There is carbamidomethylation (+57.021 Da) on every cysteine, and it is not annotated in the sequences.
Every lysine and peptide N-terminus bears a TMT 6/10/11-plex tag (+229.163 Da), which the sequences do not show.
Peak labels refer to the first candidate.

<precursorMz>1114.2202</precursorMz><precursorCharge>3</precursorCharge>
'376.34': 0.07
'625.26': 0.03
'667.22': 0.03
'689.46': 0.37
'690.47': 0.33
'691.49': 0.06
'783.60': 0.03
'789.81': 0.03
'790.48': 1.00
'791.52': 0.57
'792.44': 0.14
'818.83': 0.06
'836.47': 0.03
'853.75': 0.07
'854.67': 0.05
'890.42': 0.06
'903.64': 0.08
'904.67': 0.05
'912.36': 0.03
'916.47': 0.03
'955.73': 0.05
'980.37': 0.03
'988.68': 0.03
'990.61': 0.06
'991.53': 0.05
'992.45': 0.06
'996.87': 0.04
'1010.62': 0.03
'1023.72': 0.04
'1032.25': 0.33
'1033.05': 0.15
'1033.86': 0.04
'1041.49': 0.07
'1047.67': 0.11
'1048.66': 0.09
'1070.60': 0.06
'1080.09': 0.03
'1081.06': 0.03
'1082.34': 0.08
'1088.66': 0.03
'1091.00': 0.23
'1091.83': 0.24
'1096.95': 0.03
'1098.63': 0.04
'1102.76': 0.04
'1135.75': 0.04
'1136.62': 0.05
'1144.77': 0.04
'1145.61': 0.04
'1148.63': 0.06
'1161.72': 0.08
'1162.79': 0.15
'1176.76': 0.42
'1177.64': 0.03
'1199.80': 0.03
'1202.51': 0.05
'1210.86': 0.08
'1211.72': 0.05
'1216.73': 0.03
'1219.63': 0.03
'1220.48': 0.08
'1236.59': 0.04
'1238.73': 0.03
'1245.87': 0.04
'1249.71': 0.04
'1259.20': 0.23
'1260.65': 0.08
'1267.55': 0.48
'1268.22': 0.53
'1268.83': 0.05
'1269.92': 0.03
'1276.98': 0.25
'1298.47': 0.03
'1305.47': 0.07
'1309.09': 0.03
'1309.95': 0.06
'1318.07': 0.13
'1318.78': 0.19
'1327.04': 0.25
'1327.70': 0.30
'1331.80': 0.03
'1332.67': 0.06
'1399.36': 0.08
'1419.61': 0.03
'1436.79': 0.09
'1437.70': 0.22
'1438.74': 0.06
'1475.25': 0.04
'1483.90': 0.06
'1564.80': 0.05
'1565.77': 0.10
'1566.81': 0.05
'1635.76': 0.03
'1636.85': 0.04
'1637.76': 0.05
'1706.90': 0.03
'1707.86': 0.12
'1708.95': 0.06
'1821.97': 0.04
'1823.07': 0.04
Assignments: {"376.34": "y1", "689.46": "y4", "790.48": "y5", "903.64": "y6", "990.61": "y7", "1047.67": "y8", "1161.72": "y9", "1331.80": "y11", "890.42": "b5", "1236.59": "b9", "1436.79": "b11", "1564.80": "b12", "1635.76": "b13", "1706.90": "b14", "1821.97": "b15", "1091.00": "b19^2", "1327.04": "b24^2", "1032.25": "b18-H2O^2", "1210.86": "b22-H2O^2", "1267.55": "b23-H2O^2", "1318.07": "b24-H2O^2 or b24-NH3^2", "791.52": "y5 isotope", "904.67": "y6 isotope", "1048.66": "y8 isotope", "1823.07": "b15 isotope"}
Putative peptide: ICEEETGSTSIQAADSTAVNGSITPTDK - confident, 99%
Molecular formula: C132[13C]8H232N34[15N]2O55S
Intensity explained: 42%
Cleavages seen: 15 of 27
Precursor neutral mass: 3339.639 Da
Residues whose order the peaks leave open: I1-E5, T6-T9, S10-I11, S16-T17, A18-V19, P25-D27

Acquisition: The biological source of the sample is Homo sapiens. The sample: run type: fraction series; strain: Jurkat; material: cells; health: T-cell acute lymphoblastic leukemia cell line; time: 4 hours; tmt channels: vehicle (DMSO) x3, ALV1 1 µM, ALV2 1 µM; fraction: 22. Cleavage enzyme: trypsin. Recorded with CID fragmentation (instrument: Orbitrap Fusion Lumos). Fragment masses are of low resolution, good to about 0.5 m/z.